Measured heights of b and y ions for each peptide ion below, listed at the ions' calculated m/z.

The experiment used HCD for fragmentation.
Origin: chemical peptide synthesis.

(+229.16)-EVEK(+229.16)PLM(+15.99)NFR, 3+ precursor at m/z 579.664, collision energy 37
(175.119,46%) [y1]
(322.187,7%) [y2]
(359.213,28%) [b1]
(436.230,11%) [y3]
(458.281,20%) [b2]
(472.794,100%) [b4++]
(521.321,7%) [b5++]
(575.834,4%) [y7++]
(577.863,67%) [b6++]
(583.266,4%) [y4]
(587.324,31%) [b3]
(651.381,9%) [b7++]
(689.889,6%) [y9++]
(708.402,9%) [b8++]
(781.936,6%) [b9++]
(793.403,6%) [y6]
(944.582,4%) [b4]

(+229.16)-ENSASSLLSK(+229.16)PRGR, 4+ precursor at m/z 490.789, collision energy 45
(175.119,28%) [y1]
(232.140,14%) [y2]
(243.151,5%) [y4++]
(281.522,1%) [y5+++]
(310.533,1%) [y6+++]
(348.228,1%) [y7+++]
(359.213,57%) [b1]
(385.922,2%) [y8+++]
(388.242,2%) [y3]
(414.933,5%) [y9+++]
(421.780,3%) [y5++]
(443.944,4%) [y10+++]
(465.296,10%) [y6++]
(473.256,97%) [b2]
(485.294,8%) [y4]
(521.838,15%) [y7++]
(560.288,100%) [b3]
(578.380,7%) [y8++]
(596.012,2%) [b13+++]
(621.896,11%) [y9++]
(631.325,28%) [b4]
(665.412,8%) [y10++]
(700.930,2%) [y11++]
(718.357,20%) [b5]
(738.427,3%) [b10++]
(744.446,2%) [y12++]
(801.468,3%) [y13++]
(805.389,14%) [b6]
(918.473,3%) [b7]
(929.584,4%) [y6]
(1042.668,2%) [y7]

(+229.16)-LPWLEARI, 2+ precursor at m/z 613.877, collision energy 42
(132.102,2%) [y1]
(288.203,6%) [y2]
(343.254,100%) [b1]
(359.240,52%) [y3]
(440.307,9%) [b2]
(442.753,3%) [y7++]
(488.283,11%) [y4]
(548.329,4%) [b7++]
(601.367,11%) [y5]
(626.386,40%) [b3]
(739.470,18%) [b4]
(787.446,11%) [y6]
(868.513,20%) [b5]
(884.499,73%) [y7]
(939.550,5%) [b6]

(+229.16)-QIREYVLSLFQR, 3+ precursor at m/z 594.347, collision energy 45
(120.081,100%) [imm F]
(175.119,74%) [y1]
(303.178,11%) [y2]
(314.211,19%) [b3++]
(358.229,56%) [b1]
(378.732,15%) [b4++]
(450.246,15%) [y3]
(460.264,25%) [b5++]
(471.313,27%) [b2]
(509.798,29%) [b6++]
(563.330,12%) [y4]
(566.340,27%) [b7++]
(609.856,35%) [b8++]
(627.414,2%) [b3]
(650.362,42%) [y5]
(655.864,2%) [y10++]
(666.398,4%) [b9++]
(756.457,3%) [b4]
(763.446,38%) [y6]
(803.961,2%) [b11++]
(862.515,16%) [y7]
(919.520,6%) [b5]
(1018.588,8%) [b6]
(1025.578,13%) [y8]
(1131.672,4%) [b7]
(1154.620,11%) [y9]
(1218.704,7%) [b8]

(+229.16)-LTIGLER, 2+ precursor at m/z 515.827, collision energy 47
(175.119,100%) [y1]
(304.162,8%) [y2]
(343.254,37%) [b1]
(417.246,3%) [y3]
(444.302,54%) [b2]
(474.267,10%) [y4]
(557.386,15%) [b3]
(587.351,7%) [y5]
(614.407,56%) [b4]
(688.399,9%) [y6]
(727.492,5%) [b5]

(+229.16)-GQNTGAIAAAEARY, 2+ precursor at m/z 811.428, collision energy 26
(287.192,12%) [b1]
(409.219,100%) [y3]
(415.250,19%) [b2]
(529.293,13%) [b3]
(538.262,6%) [y4]
(609.299,6%) [y5]
(630.341,13%) [b4]
(680.336,9%) [y6]
(687.362,5%) [b5]
(720.891,56%) [b13++]
(751.373,11%) [y7]
(758.399,22%) [b6]
(864.457,6%) [y8]
(871.484,21%) [b7]
(942.521,19%) [b8]
(992.516,12%) [y10]
(1013.558,13%) [b9]
(1084.595,9%) [b10]
(1093.564,6%) [y11]
(1207.607,8%) [y12]
(1213.637,31%) [b11]

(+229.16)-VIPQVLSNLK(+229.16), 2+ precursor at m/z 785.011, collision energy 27
(329.239,33%) [b1]
(376.276,7%) [y1]
(442.323,100%) [b2]
(620.895,7%) [y9++]
(1127.699,27%) [y8]

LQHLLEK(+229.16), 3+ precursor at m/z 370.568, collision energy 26
(242.150,3%) [b2]
(253.163,2%) [y2++]
(309.705,2%) [y3++]
(376.276,80%) [y1]
(379.209,50%) [b3]
(434.776,16%) [y5++]
(492.293,26%) [b4]
(498.806,7%) [y6++]
(505.318,100%) [y2]
(605.377,7%) [b5]
(618.402,35%) [y3]
(731.486,24%) [y4]

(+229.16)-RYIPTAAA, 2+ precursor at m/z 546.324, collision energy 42
(161.092,46%) [y2]
(232.129,4%) [y3]
(380.239,48%) [b4++]
(386.271,30%) [b1]
(430.763,100%) [b5++]
(466.282,57%) [b6++]
(501.800,14%) [b7++]
(549.335,21%) [b2]
(662.419,24%) [b3]
(860.519,28%) [b5]
(931.556,10%) [b6]

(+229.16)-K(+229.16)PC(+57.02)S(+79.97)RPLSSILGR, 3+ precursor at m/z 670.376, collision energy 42
(175.119,100%) [y1]
(232.140,11%) [y2]
(294.218,25%) [b1++]
(342.744,3%) [b2++]
(345.224,7%) [y3]
(421.758,3%) [y8++]
(422.759,6%) [b3++]
(458.309,5%) [y4]
(499.809,8%) [y9++]
(545.341,8%) [y5]
(587.428,44%) [b1]
(632.373,60%) [y6]
(745.457,7%) [y7]
(842.509,56%) [y8]
(844.512,8%) [b3]

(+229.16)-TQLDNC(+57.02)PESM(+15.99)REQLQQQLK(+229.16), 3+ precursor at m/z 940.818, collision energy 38
(331.218,38%) [b1]
(376.276,86%) [y1]
(459.276,41%) [b2]
(489.360,40%) [y2]
(572.361,25%) [b3]
(617.418,25%) [y3]
(687.387,100%) [b4]
(700.415,15%) [y9++]
(745.477,23%) [y4]
(801.430,25%) [b5]
(873.536,22%) [y5]
(961.461,40%) [b6]
(986.620,12%) [y6]
(1114.678,8%) [y7]
(1187.556,14%) [b8]
(1243.721,7%) [y8]

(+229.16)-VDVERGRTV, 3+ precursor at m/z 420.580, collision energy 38
(118.086,4%) [y1]
(219.134,4%) [y2]
(294.682,10%) [y5++]
(329.239,14%) [b1]
(359.204,47%) [y6++]
(408.738,37%) [y7++]
(414.742,3%) [b5++]
(432.257,16%) [y4]
(443.253,5%) [b6++]
(444.266,100%) [b2]
(466.251,7%) [y8++]
(521.304,2%) [b7++]
(543.334,16%) [b3]
(672.377,7%) [b4]

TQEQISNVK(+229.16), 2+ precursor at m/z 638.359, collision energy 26
(230.114,32%) [b2]
(359.156,12%) [b3]
(376.276,61%) [y1]
(475.344,18%) [y2]
(487.215,24%) [b4]
(523.806,19%) [y7++]
(589.387,15%) [y3]
(600.299,18%) [b5]
(676.419,100%) [y4]
(789.503,21%) [y5]
(917.562,11%) [y6]
(1046.604,21%) [y7]